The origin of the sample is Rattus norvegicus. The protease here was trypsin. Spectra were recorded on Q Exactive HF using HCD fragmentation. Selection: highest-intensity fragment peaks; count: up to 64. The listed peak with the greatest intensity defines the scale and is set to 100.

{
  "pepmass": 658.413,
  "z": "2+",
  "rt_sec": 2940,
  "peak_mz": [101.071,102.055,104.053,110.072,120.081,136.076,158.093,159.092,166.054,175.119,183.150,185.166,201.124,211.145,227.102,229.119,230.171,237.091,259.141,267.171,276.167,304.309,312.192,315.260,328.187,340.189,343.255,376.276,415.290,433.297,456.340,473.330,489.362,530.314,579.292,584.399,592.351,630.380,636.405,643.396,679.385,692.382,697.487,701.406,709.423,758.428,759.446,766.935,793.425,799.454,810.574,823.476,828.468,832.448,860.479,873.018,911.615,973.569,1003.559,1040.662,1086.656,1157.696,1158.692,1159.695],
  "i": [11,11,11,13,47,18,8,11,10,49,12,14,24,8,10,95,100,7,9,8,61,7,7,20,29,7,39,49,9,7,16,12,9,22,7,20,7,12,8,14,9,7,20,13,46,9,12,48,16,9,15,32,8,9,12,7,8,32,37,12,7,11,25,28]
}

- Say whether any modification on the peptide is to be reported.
  Yes: a TMT 6/10/11-plex tag on the N-terminus.

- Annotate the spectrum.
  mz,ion
101.071,imm Q
102.055,imm E
158.093,y1-NH3
175.119,y1
230.171,tag ion
259.141,y2-NH3
276.167,y2
315.260,a1
343.255,b1
456.340,b2
584.399,b3
697.487,b4
810.574,b5
860.479,y7
911.615,b6
973.569,y8
1040.662,b7

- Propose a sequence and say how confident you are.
  [TMT6plex]-IIQLLTETR (prob. 0.99)

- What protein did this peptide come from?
  Amyloid-beta A4 precursor protein-binding family A member 3 (Apba3, O70248), residues 537 to 545.

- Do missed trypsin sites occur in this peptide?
  None present.

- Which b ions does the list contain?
  b1, b2, b3, b4, b5, b6 and b7.

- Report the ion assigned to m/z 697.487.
  The ion at m/z 697.487 is b4, corresponding to the first 4 residues (IIQL), charge 1+.